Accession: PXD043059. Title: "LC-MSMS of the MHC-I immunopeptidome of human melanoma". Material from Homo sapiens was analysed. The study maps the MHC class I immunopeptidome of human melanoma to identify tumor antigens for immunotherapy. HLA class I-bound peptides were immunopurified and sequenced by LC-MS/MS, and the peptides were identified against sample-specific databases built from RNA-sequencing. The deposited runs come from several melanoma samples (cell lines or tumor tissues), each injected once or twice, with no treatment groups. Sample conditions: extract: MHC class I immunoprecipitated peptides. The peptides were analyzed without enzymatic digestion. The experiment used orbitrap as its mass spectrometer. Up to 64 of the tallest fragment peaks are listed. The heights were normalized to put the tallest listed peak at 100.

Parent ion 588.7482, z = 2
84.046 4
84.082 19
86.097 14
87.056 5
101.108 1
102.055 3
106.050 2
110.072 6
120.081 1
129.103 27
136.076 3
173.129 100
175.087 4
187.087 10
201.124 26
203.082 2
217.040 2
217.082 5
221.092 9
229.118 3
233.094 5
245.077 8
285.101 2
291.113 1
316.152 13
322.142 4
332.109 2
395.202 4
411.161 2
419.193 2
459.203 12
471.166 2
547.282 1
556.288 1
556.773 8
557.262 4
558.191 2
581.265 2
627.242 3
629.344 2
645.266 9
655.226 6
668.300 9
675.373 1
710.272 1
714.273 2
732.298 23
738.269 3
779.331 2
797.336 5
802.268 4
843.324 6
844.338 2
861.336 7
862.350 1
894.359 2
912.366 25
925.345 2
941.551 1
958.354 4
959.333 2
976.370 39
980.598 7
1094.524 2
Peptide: SLDESGEHM[+15.9949]GV
Conf.: 0.99
Not ruled out: none close
Precursor mass error: +4.6 ppm
Matched intensity: 68%
Cleavages seen: 6 of 10
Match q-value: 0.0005
Protein: Vacuolar protein sorting-associated protein 41 homolog (VPS41, P49754)
Protein's organism: Homo sapiens
Residues whose order the peaks leave open: S1-L2, G6-E7, M9-V11
Identified fragments: 322.14 (y3), 459.20 (y4), 645.27 (y6), 732.30 (y7), 861.34 (y8), 976.37 (y9), 201.12 (b2), 316.15 (b3), 395.20 (y4-CH4SO), 581.27 (y6-CH4SO), 668.30 (y7-CH4SO), 843.32 (y8-H2O), 912.37 (y9-CH4SO), 958.35 (y9-H2O), 173.13 (a2), 217.08 (int ES), 229.12 (int LD), 245.08 (int DE), 285.10 (int HM[+15.9949]), 332.11 (int DES), 411.16 (int SGEH), 471.17 (int GEHM[+15.9949]), 84.05 (imm(E-H2O)), 86.10 (imm(L/I)), 102.06 (imm(E)), 110.07 (imm(H))